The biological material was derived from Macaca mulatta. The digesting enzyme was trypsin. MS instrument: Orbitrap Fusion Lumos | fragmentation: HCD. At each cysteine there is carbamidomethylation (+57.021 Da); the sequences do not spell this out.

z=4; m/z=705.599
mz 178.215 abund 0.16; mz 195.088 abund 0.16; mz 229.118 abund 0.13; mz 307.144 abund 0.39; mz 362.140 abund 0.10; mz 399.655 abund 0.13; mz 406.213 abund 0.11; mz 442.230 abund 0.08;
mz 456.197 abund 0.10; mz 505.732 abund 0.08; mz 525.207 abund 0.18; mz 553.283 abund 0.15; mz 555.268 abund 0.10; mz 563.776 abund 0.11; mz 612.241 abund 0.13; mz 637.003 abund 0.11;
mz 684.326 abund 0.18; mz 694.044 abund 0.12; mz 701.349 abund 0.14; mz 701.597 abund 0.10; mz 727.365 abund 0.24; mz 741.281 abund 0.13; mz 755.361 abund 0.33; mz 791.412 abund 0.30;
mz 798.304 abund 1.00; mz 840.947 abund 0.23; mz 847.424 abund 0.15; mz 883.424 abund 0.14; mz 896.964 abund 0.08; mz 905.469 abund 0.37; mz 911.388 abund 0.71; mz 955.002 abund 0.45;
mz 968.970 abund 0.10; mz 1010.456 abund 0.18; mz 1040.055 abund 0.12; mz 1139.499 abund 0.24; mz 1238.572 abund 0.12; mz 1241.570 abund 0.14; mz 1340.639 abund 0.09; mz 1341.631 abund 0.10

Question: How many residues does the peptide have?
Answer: Peptide length = 25 residues.

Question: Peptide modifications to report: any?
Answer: None to report.

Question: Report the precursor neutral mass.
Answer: Mass (neutral) 2818.367 Da, computed as (m/z − 1.00728) × 4.

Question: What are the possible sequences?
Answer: {"HGNTDSEGIVEVKLVDQDKAMFVCK": "99%"}

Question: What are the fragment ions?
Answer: 195.088 is b(2), 229.118 is int VE, 307.144 is y(2), 362.140 is b(7)-H2O 2+, 399.655 is b(8) 2+, 406.213 is y(3), 442.230 is y(7) 2+, 456.197 is b(9) 2+, 505.732 is b(10) 2+, 525.207 is b(5), 553.283 is y(4), 563.776 is y(9) 2+, 612.241 is b(6), 637.003 is y(16) 3+, 684.326 is y(5), 701.349 is precursor-NH3 4+, 701.597 is precursor-NH3 4+ 13C, 727.365 is y(12) 2+, 741.281 is b(7), 755.361 is y(6), 791.412 is y(13) 2+, 798.304 is b(8), 840.947 is y(14) 2+, 847.424 is b(16) 2+, 905.469 is y(15) 2+, 911.388 is b(9), 955.002 is y(16) 2+, 968.970 is b(18) 2+, 1010.456 is b(10), 1040.055 is y(18) 2+, 1139.499 is b(11), 1238.572 is b(12), 1241.570 is y(10), 1340.639 is y(11), 1341.631 is y(11) 13C

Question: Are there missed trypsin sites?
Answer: The sequence shows 2: after K13 and K19.